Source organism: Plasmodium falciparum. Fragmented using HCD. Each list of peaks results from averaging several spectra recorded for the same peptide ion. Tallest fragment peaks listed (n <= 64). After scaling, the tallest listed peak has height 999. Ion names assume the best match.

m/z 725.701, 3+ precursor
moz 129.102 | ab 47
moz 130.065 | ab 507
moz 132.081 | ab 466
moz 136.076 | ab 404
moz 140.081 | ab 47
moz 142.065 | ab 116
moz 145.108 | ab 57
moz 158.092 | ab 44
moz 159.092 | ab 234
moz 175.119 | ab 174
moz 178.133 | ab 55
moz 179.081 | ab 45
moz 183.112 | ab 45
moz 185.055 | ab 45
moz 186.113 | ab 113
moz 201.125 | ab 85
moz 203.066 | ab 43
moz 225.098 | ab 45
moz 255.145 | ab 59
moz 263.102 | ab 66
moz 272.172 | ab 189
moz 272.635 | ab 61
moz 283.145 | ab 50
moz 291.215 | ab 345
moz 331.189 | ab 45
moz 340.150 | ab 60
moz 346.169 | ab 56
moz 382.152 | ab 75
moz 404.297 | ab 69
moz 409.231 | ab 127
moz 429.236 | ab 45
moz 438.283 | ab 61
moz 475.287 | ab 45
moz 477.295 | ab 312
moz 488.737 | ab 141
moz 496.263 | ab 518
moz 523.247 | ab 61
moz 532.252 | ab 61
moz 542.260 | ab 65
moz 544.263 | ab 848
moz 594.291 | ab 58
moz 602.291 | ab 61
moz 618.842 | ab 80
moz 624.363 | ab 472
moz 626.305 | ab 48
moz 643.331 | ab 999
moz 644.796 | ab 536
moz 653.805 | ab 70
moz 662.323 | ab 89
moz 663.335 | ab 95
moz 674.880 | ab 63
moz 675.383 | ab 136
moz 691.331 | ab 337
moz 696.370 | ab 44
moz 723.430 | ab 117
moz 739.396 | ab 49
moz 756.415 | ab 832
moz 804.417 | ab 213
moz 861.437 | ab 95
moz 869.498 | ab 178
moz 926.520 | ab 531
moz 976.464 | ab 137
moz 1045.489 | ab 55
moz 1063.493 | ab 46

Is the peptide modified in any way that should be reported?
Yes, the peptide carries an iTRAQ 4-plex tag on the N-terminus.

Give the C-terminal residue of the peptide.
Arginine, R.

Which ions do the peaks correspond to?
y5 (643.331); b3 (544.263); y6 (756.415); b10-H2O++ (644.796); y8 (926.520); y4 (496.263); b4 (691.331); imm(W) (159.092); b5 (804.417); y2 (272.172); y7 (869.498); y1 (175.119); b7++ (488.737); b7 (976.464); y3 (409.231); b6 (861.437); a4 (663.335); b10++ (653.805); internal-DF (263.102); b3++ (272.635); b8++ (532.252); b8-H2O++ (523.247); y2-NH3 (255.145); whole tag (145.108); b4++ (346.169); b8-H2O (1045.489); y5-NH3 (626.305); b8 (1063.493); b2 (429.236); internal-DS-H2O (185.055); internal-SH (225.098); y1-NH3 (158.092); internal-DS (203.066)

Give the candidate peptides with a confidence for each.
[+144.1021]-FHDFLGDSWGILFSHPR
Match confidence: 0.99
Not ruled out: none in contention

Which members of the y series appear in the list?
y1, y2, y3, y4, y5, y6, y7 and y8.